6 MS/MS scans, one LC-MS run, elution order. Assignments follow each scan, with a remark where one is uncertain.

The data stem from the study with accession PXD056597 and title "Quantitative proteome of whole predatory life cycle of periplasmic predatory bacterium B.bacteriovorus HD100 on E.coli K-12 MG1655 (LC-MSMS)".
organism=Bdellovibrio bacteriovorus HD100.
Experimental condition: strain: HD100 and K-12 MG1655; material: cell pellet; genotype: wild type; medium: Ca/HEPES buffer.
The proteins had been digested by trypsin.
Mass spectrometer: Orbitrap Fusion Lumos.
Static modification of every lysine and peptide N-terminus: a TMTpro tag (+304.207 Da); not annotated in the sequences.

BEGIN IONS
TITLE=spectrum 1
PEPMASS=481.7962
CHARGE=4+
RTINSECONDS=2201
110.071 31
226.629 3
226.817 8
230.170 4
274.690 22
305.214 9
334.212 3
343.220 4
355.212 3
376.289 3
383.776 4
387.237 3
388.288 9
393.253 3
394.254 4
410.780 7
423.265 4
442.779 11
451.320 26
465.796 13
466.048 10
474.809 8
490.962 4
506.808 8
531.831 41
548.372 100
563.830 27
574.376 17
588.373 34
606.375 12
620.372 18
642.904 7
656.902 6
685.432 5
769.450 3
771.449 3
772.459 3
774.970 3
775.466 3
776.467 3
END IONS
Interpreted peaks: {"110.07": "immonium H", "274.69": "y2^2+", "305.21": "whole tag", "343.22": "y3^2+", "442.78": "b2^2+", "451.32": "y1", "465.80": "p-CH4SO^4+", "466.05": "p-CH4SO^4+ isotope", "506.81": "b3^2+", "548.37": "y2", "563.83": "b4^2+", "620.37": "b5^2+", "685.43": "y3"}
What it could be: {"M[Oxidation]KQNLHPK": "likely", "M[Oxidation]KQNIHPK": "unlikely"}
Leucine and isoleucine cannot be told apart here.

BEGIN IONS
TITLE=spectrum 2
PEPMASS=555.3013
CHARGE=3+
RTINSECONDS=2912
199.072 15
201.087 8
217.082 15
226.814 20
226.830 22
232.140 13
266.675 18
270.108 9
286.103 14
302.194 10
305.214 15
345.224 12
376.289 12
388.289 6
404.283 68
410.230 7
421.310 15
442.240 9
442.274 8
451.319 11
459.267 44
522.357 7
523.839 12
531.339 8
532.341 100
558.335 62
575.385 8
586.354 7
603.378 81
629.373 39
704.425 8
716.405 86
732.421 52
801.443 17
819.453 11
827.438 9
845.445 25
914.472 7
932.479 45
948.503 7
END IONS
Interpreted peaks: {"199.07": "ES-H2O internal", "201.09": "AE internal", "217.08": "ES internal", "232.14": "y2", "305.21": "whole tag", "345.22": "y3", "376.29": "a1", "404.28": "b1", "442.24": "y4-NH3", "459.27": "y4", "532.34": "b2", "558.34": "y5", "575.39": "a3", "586.35": "b3-NH3", "603.38": "b3", "629.37": "y6", "704.43": "a4", "716.41": "y7", "732.42": "b4", "801.44": "b5-H2O", "819.45": "b5", "827.44": "y8-H2O", "845.45": "y8", "914.47": "y9-H2O", "932.48": "y9", "948.50": "b6"}
What it could be: {"VQAESESAVNIGR": "confident"}
Residues whose order the peaks leave open: G12-R13

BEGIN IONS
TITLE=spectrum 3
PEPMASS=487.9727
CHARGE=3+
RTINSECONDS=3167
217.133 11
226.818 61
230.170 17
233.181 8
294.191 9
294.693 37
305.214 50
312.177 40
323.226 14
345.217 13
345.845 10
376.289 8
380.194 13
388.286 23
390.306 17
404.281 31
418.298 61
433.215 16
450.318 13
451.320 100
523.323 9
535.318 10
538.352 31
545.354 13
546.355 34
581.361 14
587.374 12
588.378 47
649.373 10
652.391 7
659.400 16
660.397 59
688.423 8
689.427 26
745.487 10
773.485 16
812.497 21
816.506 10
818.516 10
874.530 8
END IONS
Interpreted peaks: {"294.69": "y2^2+", "305.21": "whole tag", "345.22": "y3^2+", "390.31": "a1", "418.30": "b1", "451.32": "y1", "546.36": "b2", "588.38": "y2", "660.40": "b3", "689.43": "y3", "745.49": "a4", "773.49": "b4", "874.53": "b5"}
What it could be: {"LQNLTHK": "confident"}
Residues whose order the peaks leave open: none

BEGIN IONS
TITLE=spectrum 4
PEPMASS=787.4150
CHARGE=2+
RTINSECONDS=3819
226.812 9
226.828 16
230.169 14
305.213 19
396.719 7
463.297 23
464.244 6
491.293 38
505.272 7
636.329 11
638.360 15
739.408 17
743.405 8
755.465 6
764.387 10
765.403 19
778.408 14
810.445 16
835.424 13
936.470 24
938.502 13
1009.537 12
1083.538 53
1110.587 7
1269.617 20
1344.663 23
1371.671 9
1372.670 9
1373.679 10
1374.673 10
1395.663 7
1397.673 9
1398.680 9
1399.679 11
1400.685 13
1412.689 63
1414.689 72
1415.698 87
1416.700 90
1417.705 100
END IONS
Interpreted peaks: {"305.21": "whole tag", "463.30": "a1", "464.24": "y4", "491.29": "b1", "636.33": "y6", "638.36": "b2", "739.41": "b3", "764.39": "y7", "778.41": "p-H2O^2+", "810.45": "b4", "835.42": "y8", "936.47": "y9", "938.50": "b5", "1009.54": "b6", "1083.54": "y10", "1110.59": "b7"}
What it could be: {"WFTAQATTTSR": "confident"}
Residues whose order the peaks leave open: T8-R11

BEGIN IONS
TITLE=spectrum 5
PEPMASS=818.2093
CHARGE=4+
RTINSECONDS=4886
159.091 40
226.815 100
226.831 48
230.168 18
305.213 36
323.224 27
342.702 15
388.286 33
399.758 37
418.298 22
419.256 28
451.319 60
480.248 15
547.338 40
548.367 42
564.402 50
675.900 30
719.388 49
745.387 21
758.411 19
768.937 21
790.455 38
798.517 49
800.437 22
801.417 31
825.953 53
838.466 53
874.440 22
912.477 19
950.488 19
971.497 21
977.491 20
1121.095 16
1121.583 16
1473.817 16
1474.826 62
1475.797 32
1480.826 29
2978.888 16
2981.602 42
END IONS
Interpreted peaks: {"305.21": "whole tag", "399.76": "y4^2+", "419.26": "b1", "451.32": "y1", "564.40": "y2", "675.90": "b7^2+", "768.94": "b9^2+", "798.52": "y4", "825.95": "b10^2+", "1121.58": "b15-H2O^2+"}
What it could be: {"NPPAAYKGENPFDSYVLPHLK": "probable"}
Residues whose order the peaks leave open: P2-K7, G8-E9, P11-L17, P18-H19

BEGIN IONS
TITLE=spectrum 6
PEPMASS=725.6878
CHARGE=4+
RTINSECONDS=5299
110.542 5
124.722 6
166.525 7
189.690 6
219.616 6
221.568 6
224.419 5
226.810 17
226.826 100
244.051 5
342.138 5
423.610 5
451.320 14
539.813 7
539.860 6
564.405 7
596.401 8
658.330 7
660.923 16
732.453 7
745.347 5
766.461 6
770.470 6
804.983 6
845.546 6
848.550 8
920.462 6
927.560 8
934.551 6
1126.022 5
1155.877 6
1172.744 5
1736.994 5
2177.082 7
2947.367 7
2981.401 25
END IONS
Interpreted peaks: {"451.32": "y1", "539.86": "b4^2+", "564.41": "y2", "596.40": "b5^2+", "660.92": "b6^2+", "766.46": "y4", "804.98": "b9-NH3^2+", "934.55": "y6"}
What it could be: {"VIKEIEFASLNIPASDIK": "probable"}
Residues whose order the peaks leave open: V1-E4, F7-I12, P13-A14, S15-D16